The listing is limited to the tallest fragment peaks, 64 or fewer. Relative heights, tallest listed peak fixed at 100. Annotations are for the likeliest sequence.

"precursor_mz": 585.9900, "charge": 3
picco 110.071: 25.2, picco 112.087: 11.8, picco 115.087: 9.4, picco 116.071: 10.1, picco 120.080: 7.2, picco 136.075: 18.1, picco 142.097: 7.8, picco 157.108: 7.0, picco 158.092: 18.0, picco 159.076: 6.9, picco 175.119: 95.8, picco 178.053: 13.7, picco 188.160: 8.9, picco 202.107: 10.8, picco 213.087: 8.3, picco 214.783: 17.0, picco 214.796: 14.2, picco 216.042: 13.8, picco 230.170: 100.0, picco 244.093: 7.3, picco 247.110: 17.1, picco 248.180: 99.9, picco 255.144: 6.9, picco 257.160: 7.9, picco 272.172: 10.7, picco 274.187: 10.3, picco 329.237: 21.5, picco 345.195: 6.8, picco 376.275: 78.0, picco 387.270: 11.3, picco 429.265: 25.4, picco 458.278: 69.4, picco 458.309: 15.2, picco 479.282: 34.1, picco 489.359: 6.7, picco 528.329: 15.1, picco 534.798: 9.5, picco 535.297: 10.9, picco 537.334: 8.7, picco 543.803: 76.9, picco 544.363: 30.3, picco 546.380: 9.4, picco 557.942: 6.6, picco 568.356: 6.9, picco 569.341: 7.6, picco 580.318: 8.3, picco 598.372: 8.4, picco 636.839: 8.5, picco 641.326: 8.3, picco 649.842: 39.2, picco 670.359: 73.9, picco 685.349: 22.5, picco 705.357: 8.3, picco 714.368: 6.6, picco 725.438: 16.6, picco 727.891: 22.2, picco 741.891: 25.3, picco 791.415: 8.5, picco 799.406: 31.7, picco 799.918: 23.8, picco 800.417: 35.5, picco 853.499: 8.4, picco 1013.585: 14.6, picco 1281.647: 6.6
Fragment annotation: {"y1 +R": 175.119, "y2 +V": 274.187, "y3 +L": 387.270, "y4 +A": 458.309, "y8²⁺": 479.282, "y9²⁺ +E": 543.803, "y12²⁺ +EPD": 714.368, "b1 +(+229.16)-V": 329.237, "b2 +E": 458.278, "b4 +PD": 670.359, "b5 +E": 799.406, "b10²⁺": 685.349, "b11²⁺ +L": 741.891, "b12²⁺ +V": 791.415, "y1-H2O": 157.108, "y1-NH3": 158.092, "y2-NH3": 257.160, "y5-NH3": 569.341, "y6-NH3": 725.438, "y7-NH3": 853.499, "y9-H2O²⁺": 534.798, "y9-NH3²⁺": 535.297, "y12-H2O²⁺": 705.357, "precursor-NH3³⁺": 580.318, "PD internal": 213.087, "imm(R-NH3)": 112.087, "cleaved tag": 230.170}
Candidate: (+229.16)-VEPDESQRQALVR
Probability correct: 0.99
Share of listed intensity explained: 52%; Backbone bonds with an ion: 8 of 12; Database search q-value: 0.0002; Residues the ladder does not order: P3-D4, S6-Q9

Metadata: Proteolysis was carried out with trypsin.